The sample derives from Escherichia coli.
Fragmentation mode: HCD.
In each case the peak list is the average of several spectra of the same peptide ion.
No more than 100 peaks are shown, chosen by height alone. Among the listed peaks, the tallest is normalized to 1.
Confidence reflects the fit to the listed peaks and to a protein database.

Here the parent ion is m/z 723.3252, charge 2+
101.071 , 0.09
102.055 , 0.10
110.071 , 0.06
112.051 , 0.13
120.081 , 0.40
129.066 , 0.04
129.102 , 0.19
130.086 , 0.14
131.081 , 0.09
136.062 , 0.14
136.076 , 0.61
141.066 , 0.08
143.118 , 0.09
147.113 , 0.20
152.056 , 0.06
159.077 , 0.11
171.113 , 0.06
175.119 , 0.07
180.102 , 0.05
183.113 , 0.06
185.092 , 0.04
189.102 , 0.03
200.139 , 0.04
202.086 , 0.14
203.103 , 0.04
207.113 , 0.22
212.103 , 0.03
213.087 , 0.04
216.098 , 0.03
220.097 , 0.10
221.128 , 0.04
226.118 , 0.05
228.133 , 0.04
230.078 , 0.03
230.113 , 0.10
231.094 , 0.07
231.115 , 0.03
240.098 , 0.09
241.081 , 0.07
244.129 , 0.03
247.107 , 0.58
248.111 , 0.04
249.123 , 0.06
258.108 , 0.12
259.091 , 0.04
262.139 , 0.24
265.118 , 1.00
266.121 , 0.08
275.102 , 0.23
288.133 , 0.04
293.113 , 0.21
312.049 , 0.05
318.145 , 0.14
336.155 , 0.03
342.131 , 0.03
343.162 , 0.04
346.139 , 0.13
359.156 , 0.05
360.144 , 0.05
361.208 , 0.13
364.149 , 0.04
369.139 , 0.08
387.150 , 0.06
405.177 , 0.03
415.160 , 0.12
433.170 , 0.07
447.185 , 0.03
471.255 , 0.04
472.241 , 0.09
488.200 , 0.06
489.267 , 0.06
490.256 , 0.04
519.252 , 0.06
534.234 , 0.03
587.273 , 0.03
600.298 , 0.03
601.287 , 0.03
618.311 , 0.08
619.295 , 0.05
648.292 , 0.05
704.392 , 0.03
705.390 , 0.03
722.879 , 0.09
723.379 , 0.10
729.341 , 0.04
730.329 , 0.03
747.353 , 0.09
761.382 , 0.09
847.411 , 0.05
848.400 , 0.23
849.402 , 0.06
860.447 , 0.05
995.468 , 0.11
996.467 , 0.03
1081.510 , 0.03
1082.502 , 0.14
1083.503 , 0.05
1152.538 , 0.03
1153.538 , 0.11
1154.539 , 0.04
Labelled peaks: 147.113 is y1 +K, 262.139 is y2 +D, 361.208 is y3 +V, 489.267 is y4 +Q, 618.311 is y5 +E, 747.353 is y6 +Q(+0.98), 848.400 is y7 +T, 995.468 is y8 +F, 1082.502 is y9 +S, 1153.538 is y10 +A, 293.113 is b2 +EY, 364.149 is b3 +A, 129.102 is y1-18, 130.086 is y1-17, 244.129 is y2-18, 471.255 is y4-18, 472.241 is y4-17, 600.298 is y5-18, 601.287 is y5-17, 729.341 is y6-18, 730.329 is y6-17, 275.102 is b2-18, 346.139 is b3-18, 433.170 is b4-18, 102.055 is a1, 265.118 is a2, 336.155 is a3, 131.081 is internal AS-28, 141.066 is internal AS-18, 159.077 is internal AS, 200.139 is internal QV-28, 203.103 is internal TQ(+0.98)-28, 213.087 is internal TQ(+0.98)-18, 221.128 is internal FT-28, 228.133 is internal QV, 230.113 is internal EQ-28, 231.094 is internal TQ(+0.98), 231.115 is internal FT-18, 240.098 is internal EQ-18, 241.081 is internal Q(+0.98)E-18, 249.123 is internal FT, 258.108 is internal EQ, 259.091 is internal Q(+0.98)E, 342.131 is internal TQ(+0.98)E-18, 343.162 is internal QVD, 360.144 is internal TQ(+0.98)E, 369.139 is internal Q(+0.98)EQ-18, 387.150 is internal Q(+0.98)EQ, 488.200 is internal TQ(+0.98)EQ, 101.071 is imm. Q, 120.081 is imm. F, 136.076 is imm. Y, 266.121 is a2+i, 849.402 is y7+i, 996.467 is y8+i, 1083.503 is y9+i, 1154.539 is y10+i
Candidate: EYASFTQ(+0.98)EQVDK
Est. probability: 90%
Not ruled out: EYASFTQEQ(+0.98)VDK (prob. 10%)
These differ only in where the modification sits.
Modified residues: deamidation on Q7
Elemental formula: C63H92N14O25
Calculated mass: 1444.6358 Da
Intensity explained: 67%
Bond coverage: 10 of 11
Source protein: Bifunctional aldehyde-alcohol dehydrogenase AdhE (adhE, P0A9Q7)
Organism: Escherichia coli
Order not shown by the fragments: E1-Y2